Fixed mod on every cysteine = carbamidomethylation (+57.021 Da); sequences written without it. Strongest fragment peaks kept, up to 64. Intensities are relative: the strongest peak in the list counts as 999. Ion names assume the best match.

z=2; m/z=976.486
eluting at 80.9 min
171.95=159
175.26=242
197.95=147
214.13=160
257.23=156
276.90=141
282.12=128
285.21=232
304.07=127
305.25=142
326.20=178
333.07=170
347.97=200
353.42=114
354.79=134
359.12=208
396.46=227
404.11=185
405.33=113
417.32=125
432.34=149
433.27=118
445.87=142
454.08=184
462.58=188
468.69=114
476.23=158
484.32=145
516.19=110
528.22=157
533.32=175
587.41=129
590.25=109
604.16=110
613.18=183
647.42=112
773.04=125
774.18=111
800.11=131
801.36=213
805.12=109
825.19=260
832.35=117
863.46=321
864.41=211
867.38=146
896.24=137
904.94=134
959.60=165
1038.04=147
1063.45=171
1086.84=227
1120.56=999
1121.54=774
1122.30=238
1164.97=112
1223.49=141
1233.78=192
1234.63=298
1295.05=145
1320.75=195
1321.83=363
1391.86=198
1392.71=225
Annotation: 175.26 [y(1)+]; 214.13 [b(3)+]; 257.23 [a(4)+]; 285.21 [b(4)+]; 304.07 [y(2)+]; 432.34 [b(5)+]; 533.32 [a(6)+]; 647.42 [y(5)+]; 832.35 [b(9)+]; 863.46 [y(7)+]; 864.41 [y(7)+ isotope]; 1063.45 [y(9)+]; 1120.56 [y(10)+]; 1121.54 [y(10)+ isotope]; 1233.78 [y(11)+]; 1320.75 [y(12)+]; 1391.86 [y(13)+]
Candidates, best first:
1) VGGAFEASLGSLDTTLEER, high, 99%
Mods: none
Theoretical neutral mass: 1950.9535 Da
Intensity explained: 37%
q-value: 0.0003
Organism: Methylorubrum extorquens
Precursor neutral mass: 1950.957 Da
Order not fixed by the main ion series: V1-G3, S11-L12, D13-T14, T15-E17

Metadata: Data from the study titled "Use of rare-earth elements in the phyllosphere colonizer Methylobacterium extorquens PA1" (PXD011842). The sample was prepared from Methylorubrum extorquens PA1. Enzyme used for proteolysis: trypsin. MS2 spectra: HCD, acquired on Orbitrap Fusion. Fragment tolerance: 0.5 m/z.